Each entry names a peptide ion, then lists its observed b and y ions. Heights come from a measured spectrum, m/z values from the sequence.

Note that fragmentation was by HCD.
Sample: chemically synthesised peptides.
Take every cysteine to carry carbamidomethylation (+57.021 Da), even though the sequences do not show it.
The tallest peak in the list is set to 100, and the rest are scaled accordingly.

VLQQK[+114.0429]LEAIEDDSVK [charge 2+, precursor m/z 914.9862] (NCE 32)
147.113 = 38 "y1",
213.160 = 20 "b2",
246.181 = 11 "y2",
333.213 = 15 "y3",
341.218 = 38 "b3",
448.240 = 25 "y4",
469.277 = 23 "b4",
563.267 = 23 "y5",
692.310 = 56 "y6",
711.415 = 16 "b5",
744.881 = 8 "y12²⁺",
805.394 = 37 "y7",
808.910 = 17 "y13²⁺",
824.499 = 8 "b6",
876.431 = 70 "y8",
1005.474 = 88 "y9",
1118.558 = 100 "y10",
1360.695 = 39 "y11",
1488.754 = 11 "y12"

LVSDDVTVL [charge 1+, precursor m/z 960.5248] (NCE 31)
213.160 = 62 "b2",
231.170 = 7 "y2",
300.192 = 11 "b3",
415.219 = 20 "b4",
530.246 = 100 "b5",
629.314 = 36 "b6",
730.362 = 33 "b7"

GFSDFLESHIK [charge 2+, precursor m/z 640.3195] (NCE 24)
147.113 = 19 "y1",
205.097 = 64 "b2",
260.197 = 14 "y2",
292.129 = 23 "b3",
397.256 = 8 "y3",
407.156 = 36 "b4",
437.245 = 9 "y7²⁺",
484.288 = 37 "y4",
494.759 = 13 "y8²⁺",
538.275 = 100 "y9²⁺",
554.225 = 19 "b5",
611.809 = 18 "y10²⁺",
613.330 = 69 "y5",
667.309 = 12 "b6",
726.414 = 81 "y6",
796.351 = 5 "b7",
873.483 = 97 "y7",
883.383 = 1 "b8",
988.510 = 41 "y8",
1020.442 = 8 "b9",
1075.542 = 81 "y9",
1133.526 = 16 "b10"

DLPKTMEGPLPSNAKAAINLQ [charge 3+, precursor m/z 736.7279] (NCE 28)
147.076 = 100 "y1",
229.118 = 15 "b2",
260.160 = 38 "y2",
326.171 = 2 "b3",
374.203 = 6 "y3",
436.713 = 3 "b8²⁺",
485.239 = 11 "b9²⁺",
487.287 = 3 "y4",
541.781 = 2 "b10²⁺",
555.314 = 17 "b5",
563.814 = 27 "y11²⁺",
686.354 = 4 "b6",
726.364 = 4 "b14²⁺",
790.411 = 2 "b15²⁺",
815.397 = 10 "b7",
825.930 = 5 "b16²⁺",
827.435 = 2 "y16²⁺",
828.494 = 3 "y8",
861.448 = 19 "b17²⁺",
872.418 = 42 "b8",
917.990 = 18 "b18²⁺",
942.537 = 5 "y9",
969.471 = 2 "b9",
975.012 = 26 "b19²⁺",
990.533 = 5 "y19²⁺",
1029.569 = 6 "y10",
1031.554 = 13 "b20²⁺",
1082.555 = 28 "b10",
1126.621 = 30 "y11"

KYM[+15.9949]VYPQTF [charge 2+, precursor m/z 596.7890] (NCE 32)
166.086 = 47 "y1",
267.134 = 52 "y2",
292.166 = 3 "b2",
351.170 = 6 "b5²⁺",
395.193 = 2 "y3",
399.696 = 3 "b6²⁺",
439.201 = 9 "b3",
492.245 = 14 "y4",
514.250 = 3 "b8²⁺",
538.269 = 30 "b4",
655.309 = 3 "y5",
701.333 = 100 "b5",
798.385 = 11 "b6",
926.444 = 31 "b7",
1027.492 = 5 "b8"

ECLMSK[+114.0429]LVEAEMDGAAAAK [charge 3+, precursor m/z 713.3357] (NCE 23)
147.113 = 15 "y1",
218.150 = 14 "y2",
289.187 = 10 "y3",
290.081 = 29 "b2",
367.679 = 10 "y8²⁺",
403.165 = 22 "b3",
431.261 = 8 "y5",
467.719 = 9 "y10²⁺",
488.283 = 81 "y6",
532.240 = 16 "y11²⁺",
534.205 = 12 "b4",
538.267 = 15 "b8²⁺",
581.774 = 19 "y12²⁺",
602.789 = 15 "b9²⁺",
603.310 = 68 "y7",
638.307 = 26 "b10²⁺",
702.828 = 23 "b11²⁺",
734.350 = 100 "y8",
759.385 = 16 "y14²⁺",
802.901 = 52 "y15²⁺",
863.375 = 83 "b6",
868.421 = 52 "y16²⁺",
924.963 = 53 "y17²⁺",
934.430 = 76 "y10",
1063.472 = 76 "y11",
1075.527 = 21 "b8",
1162.541 = 16 "y12",
1275.607 = 8 "b10"

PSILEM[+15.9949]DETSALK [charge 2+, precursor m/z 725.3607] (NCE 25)
147.113 = 21 "y1",
185.092 = 45 "b2",
260.197 = 15 "y2",
298.176 = 68 "b3",
331.234 = 7 "y3",
411.260 = 38 "b4",
418.266 = 13 "y4",
519.314 = 13 "y5",
520.234 = 2 "y9²⁺",
540.303 = 23 "b5",
576.776 = 14 "y10²⁺",
633.318 = 33 "y11²⁺",
648.356 = 15 "y6",
676.834 = 9 "y12²⁺",
687.338 = 3 "b6",
763.383 = 23 "y7",
802.365 = 11 "b7",
910.419 = 51 "y8",
931.408 = 6 "b8",
1032.455 = 3 "b9",
1039.461 = 100 "y9",
1119.487 = 2 "b10",
1152.545 = 87 "y10",
1190.525 = 10 "b11",
1265.629 = 26 "y11",
1303.609 = 11 "b12",
1352.661 = 18 "y12"